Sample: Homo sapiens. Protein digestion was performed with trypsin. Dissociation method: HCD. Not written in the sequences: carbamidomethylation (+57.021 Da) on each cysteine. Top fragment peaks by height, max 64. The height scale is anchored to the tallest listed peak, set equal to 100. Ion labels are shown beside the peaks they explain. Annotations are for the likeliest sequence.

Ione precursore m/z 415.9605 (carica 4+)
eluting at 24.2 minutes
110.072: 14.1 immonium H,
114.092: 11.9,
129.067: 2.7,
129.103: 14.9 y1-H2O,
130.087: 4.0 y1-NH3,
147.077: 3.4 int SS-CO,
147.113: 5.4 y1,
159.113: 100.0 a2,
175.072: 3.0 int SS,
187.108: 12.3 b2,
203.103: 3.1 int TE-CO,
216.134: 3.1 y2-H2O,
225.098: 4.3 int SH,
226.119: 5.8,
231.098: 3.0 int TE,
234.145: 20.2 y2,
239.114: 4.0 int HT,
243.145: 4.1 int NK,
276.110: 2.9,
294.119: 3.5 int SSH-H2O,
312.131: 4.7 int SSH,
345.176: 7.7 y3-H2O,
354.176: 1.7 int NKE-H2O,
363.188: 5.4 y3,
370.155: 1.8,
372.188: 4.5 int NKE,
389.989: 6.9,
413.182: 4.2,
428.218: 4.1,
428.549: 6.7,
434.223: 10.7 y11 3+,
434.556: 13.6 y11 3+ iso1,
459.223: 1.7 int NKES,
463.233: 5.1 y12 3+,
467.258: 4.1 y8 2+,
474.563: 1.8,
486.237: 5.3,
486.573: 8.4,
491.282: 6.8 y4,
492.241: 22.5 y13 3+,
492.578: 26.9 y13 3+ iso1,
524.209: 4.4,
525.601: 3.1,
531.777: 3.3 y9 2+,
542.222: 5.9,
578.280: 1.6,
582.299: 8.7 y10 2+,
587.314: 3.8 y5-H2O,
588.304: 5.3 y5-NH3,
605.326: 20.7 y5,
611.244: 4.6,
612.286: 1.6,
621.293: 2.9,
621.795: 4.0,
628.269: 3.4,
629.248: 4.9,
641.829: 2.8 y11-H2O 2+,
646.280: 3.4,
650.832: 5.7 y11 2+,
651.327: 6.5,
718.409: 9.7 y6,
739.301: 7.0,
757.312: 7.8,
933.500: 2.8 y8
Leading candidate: SVSSHTESQINKESK
Match probability: 0.99
Modifications: none
Theoretical neutral mass: 1659.8064 Da
Precursor mass error: +3.9 ppm
Matched intensity: 75%
Bonds covered: 12 of 14
Species: Homo sapiens
Precursor neutral mass: 1659.813 Da
Order not shown by the fragments: S1-V2, S8-Q9